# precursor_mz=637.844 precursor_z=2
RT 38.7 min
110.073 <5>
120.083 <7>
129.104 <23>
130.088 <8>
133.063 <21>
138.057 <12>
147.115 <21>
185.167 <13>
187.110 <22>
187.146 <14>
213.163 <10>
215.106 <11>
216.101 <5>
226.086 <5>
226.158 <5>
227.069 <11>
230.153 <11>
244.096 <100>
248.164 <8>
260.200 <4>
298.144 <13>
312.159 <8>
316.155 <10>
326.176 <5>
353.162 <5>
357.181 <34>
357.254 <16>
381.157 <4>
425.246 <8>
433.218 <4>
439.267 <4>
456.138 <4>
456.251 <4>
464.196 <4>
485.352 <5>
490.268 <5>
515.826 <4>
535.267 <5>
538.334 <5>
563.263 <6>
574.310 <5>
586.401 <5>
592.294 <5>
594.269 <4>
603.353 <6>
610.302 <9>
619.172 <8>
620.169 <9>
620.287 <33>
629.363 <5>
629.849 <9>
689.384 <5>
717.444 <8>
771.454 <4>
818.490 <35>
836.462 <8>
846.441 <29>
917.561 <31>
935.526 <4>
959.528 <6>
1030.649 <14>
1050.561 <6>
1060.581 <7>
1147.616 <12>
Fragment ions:
mz,ion
147.115,y1 +K
490.268,y5
603.353,y6 +L
846.441,y8 +DQ
959.528,y9 +I
1060.581,y10 +T
215.106,b2 +DV
316.155,b3 +T
129.104,y1-H2O
130.088,y1-NH3
298.144,b3-H2O
187.110,a2
Potential peptides: {"DVTIDQLGQASK": 0.99}
Calculated monoisotopic mass: 1273.6514 Da | Matched intensity: 22% | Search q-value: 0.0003 | Order not shown by the fragments: D1-V2, D5-Q6, G8-S11
Likely interfering peptide: KPDVFAIQETK, 2+, precursor 638.36. Ions: b2 226.158, y2 248.164, b7 771.454, y7 836.462, y8 935.526, y9 1050.561, y10 1147.616

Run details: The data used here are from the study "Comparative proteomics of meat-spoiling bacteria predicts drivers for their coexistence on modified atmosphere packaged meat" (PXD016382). Recorded for this sample: material: bacterial cells; medium: meat simulation medium; time: exponential growth phase. For digestion, trypsin was used. Acquisition details: instrument Q Exactive HF-X, fragmentation HCD.